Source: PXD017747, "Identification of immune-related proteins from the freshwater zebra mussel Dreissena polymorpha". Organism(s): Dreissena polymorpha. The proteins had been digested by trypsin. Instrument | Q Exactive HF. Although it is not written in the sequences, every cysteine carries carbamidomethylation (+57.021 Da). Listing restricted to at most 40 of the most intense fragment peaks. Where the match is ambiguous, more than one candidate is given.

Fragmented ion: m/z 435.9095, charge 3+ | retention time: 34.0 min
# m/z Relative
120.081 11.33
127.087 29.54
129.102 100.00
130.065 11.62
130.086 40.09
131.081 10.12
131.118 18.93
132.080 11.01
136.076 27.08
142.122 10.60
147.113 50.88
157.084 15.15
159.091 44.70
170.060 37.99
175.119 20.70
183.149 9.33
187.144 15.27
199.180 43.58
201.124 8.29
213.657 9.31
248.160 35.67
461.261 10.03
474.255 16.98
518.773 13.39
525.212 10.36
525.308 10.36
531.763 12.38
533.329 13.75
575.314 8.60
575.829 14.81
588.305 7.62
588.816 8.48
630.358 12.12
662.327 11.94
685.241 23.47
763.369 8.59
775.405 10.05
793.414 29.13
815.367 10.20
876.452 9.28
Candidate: unassigned